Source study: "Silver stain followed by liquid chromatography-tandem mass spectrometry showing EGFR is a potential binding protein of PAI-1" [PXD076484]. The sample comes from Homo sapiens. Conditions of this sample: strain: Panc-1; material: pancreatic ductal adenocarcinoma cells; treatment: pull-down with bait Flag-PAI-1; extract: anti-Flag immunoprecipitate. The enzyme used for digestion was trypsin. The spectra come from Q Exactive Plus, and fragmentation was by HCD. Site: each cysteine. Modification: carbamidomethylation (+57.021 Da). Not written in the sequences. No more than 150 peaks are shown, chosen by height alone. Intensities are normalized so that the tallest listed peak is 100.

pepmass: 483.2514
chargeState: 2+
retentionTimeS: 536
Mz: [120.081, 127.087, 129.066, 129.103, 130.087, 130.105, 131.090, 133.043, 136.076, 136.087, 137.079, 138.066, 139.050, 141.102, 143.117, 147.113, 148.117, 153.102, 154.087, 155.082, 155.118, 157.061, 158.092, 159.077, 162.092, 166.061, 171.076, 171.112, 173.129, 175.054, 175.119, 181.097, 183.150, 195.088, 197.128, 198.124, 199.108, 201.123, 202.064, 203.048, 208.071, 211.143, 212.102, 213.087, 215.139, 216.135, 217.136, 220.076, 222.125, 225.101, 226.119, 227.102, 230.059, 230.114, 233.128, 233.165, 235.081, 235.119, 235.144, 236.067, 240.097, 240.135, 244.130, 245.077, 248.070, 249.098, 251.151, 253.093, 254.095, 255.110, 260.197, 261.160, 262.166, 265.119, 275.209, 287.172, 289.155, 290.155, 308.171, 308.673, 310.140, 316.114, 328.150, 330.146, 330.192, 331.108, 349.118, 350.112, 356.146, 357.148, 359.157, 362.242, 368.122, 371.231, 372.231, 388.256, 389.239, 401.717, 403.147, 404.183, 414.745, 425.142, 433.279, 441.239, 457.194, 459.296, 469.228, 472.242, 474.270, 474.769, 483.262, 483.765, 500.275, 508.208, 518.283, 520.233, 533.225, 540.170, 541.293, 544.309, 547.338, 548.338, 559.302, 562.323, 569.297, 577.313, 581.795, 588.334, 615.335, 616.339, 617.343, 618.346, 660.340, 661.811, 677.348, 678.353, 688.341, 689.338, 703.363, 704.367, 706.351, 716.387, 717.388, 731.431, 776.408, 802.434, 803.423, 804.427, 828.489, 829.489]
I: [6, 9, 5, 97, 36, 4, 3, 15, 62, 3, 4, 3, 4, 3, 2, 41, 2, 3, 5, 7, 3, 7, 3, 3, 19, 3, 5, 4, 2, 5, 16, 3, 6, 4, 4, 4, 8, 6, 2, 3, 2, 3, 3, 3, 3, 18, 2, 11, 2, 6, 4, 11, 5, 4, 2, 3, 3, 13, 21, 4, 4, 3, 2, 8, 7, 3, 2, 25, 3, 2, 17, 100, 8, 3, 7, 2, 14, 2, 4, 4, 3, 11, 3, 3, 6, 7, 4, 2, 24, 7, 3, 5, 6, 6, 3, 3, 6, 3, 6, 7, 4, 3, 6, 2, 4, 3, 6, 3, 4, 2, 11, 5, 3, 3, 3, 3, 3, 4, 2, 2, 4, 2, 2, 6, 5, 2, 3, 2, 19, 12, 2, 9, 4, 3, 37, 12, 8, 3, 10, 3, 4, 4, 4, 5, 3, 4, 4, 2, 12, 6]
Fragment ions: none
Top candidate: unidentified
Neutral mass: 964.488 Da